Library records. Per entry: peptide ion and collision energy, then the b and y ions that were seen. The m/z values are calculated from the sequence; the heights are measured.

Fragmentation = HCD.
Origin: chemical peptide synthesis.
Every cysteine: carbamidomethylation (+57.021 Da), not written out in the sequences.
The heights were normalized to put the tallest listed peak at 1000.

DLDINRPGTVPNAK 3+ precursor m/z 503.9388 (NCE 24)
229.118		120 "b2"
344.145		60 "b3"
429.246		40 "y4"
470.272		10 "y9++"
527.294		170 "y10++"
583.836		210 "y11++"
641.349		1000 "y12++"
783.436		10 "y8"

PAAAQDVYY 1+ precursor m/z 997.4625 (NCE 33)
169.097		220 "b2"
240.134		540 "b3"
311.171		420 "b4"
345.145		40 "y2"
439.230		340 "b5"
554.257		1000 "b6"
653.325		180 "b7"
816.389		50 "b8"

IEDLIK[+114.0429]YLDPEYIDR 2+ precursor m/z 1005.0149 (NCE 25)
175.119		80 "y1"
243.134		40 "b2"
290.146		90 "y2"
358.161		230 "b3"
403.230		70 "y3"
471.245		430 "b4"
566.293		70 "y4"
584.329		250 "b5"
695.336		20 "y5"
713.354		120 "y10++"
769.896		100 "y11++"
792.389		1000 "y6"
826.467		370 "b6"
883.952		110 "y13++"
907.416		570 "y7"
948.473		180 "y14++"
989.530		180 "b7"
1020.500		390 "y8"
1102.614		230 "b8"
1183.563		660 "y9"
1217.641		320 "b9"
1425.701		420 "y10"
1443.737		20 "b11"
1538.785		80 "y11"
1766.896		10 "y13"
1834.911		10 "b14"

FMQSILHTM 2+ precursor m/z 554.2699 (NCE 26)
150.058		220 "y1"
279.116		350 "b2"
388.165		180 "y3"
407.175		130 "b3"
415.215		210 "y7++"
480.736		110 "y8++"
494.207		70 "b4"
501.249		270 "y4"
614.333		100 "y5"
701.365		530 "y6"
829.424		1000 "y7"
960.464		190 "y8"

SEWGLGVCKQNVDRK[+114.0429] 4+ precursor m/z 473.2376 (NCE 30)
217.082		590 "b2"
261.156		70 "y1"
403.161		50 "b3"
417.257		110 "y2"
420.887		50 "y9+++"
439.895		30 "y10+++"
460.183		120 "b4"
477.589		40 "y11+++"
501.278		130 "y7++"
532.284		260 "y3"
573.267		120 "b5"
581.293		500 "y8++"
630.288		50 "b6"
630.828		580 "y9++"
659.338		1000 "y10++"
715.880		560 "y11++"
744.391		820 "y12++"
745.395		470 "y5"
873.454		200 "y6"
1001.549		50 "y7"
1161.579		70 "y8"

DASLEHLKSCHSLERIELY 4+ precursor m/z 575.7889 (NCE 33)
182.081		966 "y1"
187.071		636 "b2"
274.103		114 "b3"
295.165		170 "y2"
512.261		11 "y12+++"
537.292		11 "y4"
580.309		170 "y9++"
595.642		205 "y14+++"
626.316		68 "b16+++"
638.656		170 "y15+++"
660.324		45 "y10++"
669.330		136 "b17+++"
676.351		205 "y16+++"
693.393		57 "y5"
703.840		68 "y11++"
705.362		1000 "y17+++"
707.025		23 "b18+++"
729.041		68 "y18+++"
767.888		159 "y12++"
822.436		114 "y6"
824.430		136 "y13++"
892.959		125 "y14++"
894.468		34 "b8"
935.520		136 "y7"
957.481		102 "y15++"
1022.552		182 "y8"
1159.611		23 "y9"

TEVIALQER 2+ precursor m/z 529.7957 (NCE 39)
175.119		20 "y1"
231.098		1000 "b2"
304.162		30 "y2"
330.166		140 "b3"
432.220		50 "y3"
545.304		350 "y4"
616.341		200 "y5"
729.425		670 "y6"
828.494		520 "y7"
957.536		30 "y8"

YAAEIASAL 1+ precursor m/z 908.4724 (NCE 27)
203.139		30 "y2"
235.108		190 "b2"
290.171		60 "y3"
306.145		340 "b3"
361.208		50 "y4"
435.187		1000 "b4"
474.292		100 "y5"
548.271		470 "b5"
603.335		30 "y6"
619.309		330 "b6"
674.372		10 "y7"
706.341		210 "b7"
777.378		130 "b8"

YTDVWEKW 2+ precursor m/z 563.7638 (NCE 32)
205.097		969 "y1"
265.118		438 "b2"
333.192		1000 "y2"
380.145		500 "b3"
462.235		344 "y3"
479.214		94 "b4"
648.314		438 "y4"
747.382		188 "y5"
862.409		719 "y6"
963.457		406 "y7"

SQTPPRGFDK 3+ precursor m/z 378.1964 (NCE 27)
147.113		220 "y1"
216.098		380 "b2"
262.140		50 "y2"
317.146		40 "b3"
360.195		150 "y6++"
408.722		1000 "y7++"
459.246		780 "y8++"
466.230		30 "y4"
511.251		10 "b5"
622.331		20 "y5"
719.383		450 "y6"
816.436		90 "y7"

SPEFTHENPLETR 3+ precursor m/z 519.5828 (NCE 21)
185.092		380 "b2"
276.167		240 "y2"
308.177		420 "y5++"
314.135		160 "b3"
350.158		40 "b6++"
365.198		60 "y6++"
405.209		260 "y3"
414.680		120 "b7++"
429.719		40 "y7++"
461.203		60 "b4"
471.701		500 "b8++"
498.249		120 "y8++"
518.293		80 "y4"
548.773		260 "y9++"
576.770		60 "b10++"
615.346		360 "y5"
622.307		480 "y10++"
641.291		80 "b11++"
686.828		1000 "y11++"
699.310		40 "b6"
729.389		100 "y6"
735.355		140 "y12++"
858.432		40 "y7"
942.395		120 "b8"

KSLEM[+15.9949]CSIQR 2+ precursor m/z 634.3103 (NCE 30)
175.119		364 "y1"
216.134		193 "b2"
303.178		159 "y2"
329.218		102 "b3"
405.683		23 "y6++"
416.262		102 "y3"
458.261		125 "b4"
470.205		34 "y7++"
503.294		193 "y4"
526.747		34 "y8++"
605.296		34 "b5"
663.324		409 "y5"
810.360		454 "y6"
852.359		23 "b7"
939.402		500 "y7"
965.443		45 "b8"
1052.486		500 "y8"
1093.502		114 "b9"
1139.518		1000 "y9"

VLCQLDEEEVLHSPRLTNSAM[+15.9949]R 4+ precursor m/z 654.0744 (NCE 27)
213.160		250 "b2"
373.190		83 "b3"
429.219		42 "y11+++"
531.280		42 "y9++"
574.796		139 "y10++"
585.965		28 "y15+++"
628.979		42 "y16+++"
643.325		222 "y11++"
667.322		250 "y17+++"
699.867		111 "y12++"
705.016		319 "y18+++"
747.702		264 "y19+++"
749.401		83 "y13++"
801.046		1000 "y20+++"
813.923		56 "y14++"
838.741		153 "y21+++"
878.444		69 "y15++"
942.965		69 "y16++"
1000.479		153 "y17++"
1057.021		111 "y18++"
1116.488		14 "b9"
1121.050		28 "y19++"